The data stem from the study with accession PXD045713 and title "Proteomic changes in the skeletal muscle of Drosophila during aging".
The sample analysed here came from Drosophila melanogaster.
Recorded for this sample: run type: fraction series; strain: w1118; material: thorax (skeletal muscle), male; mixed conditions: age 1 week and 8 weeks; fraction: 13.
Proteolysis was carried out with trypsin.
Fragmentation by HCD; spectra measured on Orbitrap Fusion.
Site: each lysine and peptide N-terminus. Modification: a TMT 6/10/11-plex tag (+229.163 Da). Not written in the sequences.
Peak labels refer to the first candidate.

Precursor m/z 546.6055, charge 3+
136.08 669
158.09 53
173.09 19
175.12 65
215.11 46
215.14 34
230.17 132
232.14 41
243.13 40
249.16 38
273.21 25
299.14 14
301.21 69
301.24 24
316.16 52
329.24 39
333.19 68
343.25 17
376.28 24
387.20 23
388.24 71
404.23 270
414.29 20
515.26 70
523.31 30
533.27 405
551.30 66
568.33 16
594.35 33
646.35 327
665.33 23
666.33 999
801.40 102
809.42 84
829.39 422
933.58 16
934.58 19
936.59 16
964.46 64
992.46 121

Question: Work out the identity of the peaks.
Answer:
  175.12 y1 +R
  232.14 y2 +G
  333.19 y3 +T
  404.23 y4 +A
  533.27 y5 +E
  646.35 y6 +L
  809.42 y7 +Y
  301.21 b1 +A
  388.24 b2 +S
  551.30 b3 +Y
  666.33 b4 +D
  829.39 b5 +Y
  992.46 b6 +Y
  158.09 y1-NH3
  215.11 y2-NH3
  316.16 y3-NH3
  387.20 y4-NH3
  515.26 y5-H2O
  273.21 a1
  523.31 a3
  801.40 a5
  964.46 a6
  173.09 internal-AT
  215.14 internal-LE-CO
  243.13 internal-LE
  136.08 Imm-Y
  230.17 whole tag

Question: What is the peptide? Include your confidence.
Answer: ASYDYYLEATGR, 0.99